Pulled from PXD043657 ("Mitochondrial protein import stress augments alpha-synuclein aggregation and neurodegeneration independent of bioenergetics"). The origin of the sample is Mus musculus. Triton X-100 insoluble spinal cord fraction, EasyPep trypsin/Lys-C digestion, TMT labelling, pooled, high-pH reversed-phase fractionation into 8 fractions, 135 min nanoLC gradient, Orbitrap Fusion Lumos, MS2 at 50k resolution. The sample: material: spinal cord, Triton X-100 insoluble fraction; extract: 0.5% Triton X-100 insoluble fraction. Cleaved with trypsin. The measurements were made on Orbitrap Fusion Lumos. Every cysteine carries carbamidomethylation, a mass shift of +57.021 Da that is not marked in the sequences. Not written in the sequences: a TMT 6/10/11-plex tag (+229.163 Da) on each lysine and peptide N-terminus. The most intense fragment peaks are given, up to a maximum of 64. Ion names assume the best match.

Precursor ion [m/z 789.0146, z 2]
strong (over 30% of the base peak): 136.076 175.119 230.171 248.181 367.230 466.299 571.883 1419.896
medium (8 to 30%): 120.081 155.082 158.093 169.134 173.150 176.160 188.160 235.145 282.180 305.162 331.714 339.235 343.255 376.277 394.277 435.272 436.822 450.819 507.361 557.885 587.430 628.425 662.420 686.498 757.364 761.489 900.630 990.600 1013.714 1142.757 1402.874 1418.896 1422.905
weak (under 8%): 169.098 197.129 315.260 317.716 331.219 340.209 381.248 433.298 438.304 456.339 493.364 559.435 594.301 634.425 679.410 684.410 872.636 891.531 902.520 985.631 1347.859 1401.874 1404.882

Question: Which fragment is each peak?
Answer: 120.081 = immonium F | 158.093 = y_1-NH3 | 175.119 = y_1 | 230.171 = tag ion | 305.162 = y_2-NH3 | 435.272 = y_3 | 450.819 = b_4++ | 507.361 = b_5++ | 559.435 = a_1 | 571.883 = b_6++ | 587.430 = b_1 | 628.425 = b_7++ | 686.498 = b_2 | 872.636 = a_4 | 891.531 = y_7 | 900.630 = b_4 | 990.600 = y_8 | 1013.714 = b_5 | 1142.757 = b_6

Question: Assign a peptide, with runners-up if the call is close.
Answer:
1) KVTILELFR	99%

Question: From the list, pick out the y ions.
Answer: y1, y3, y7 and y8.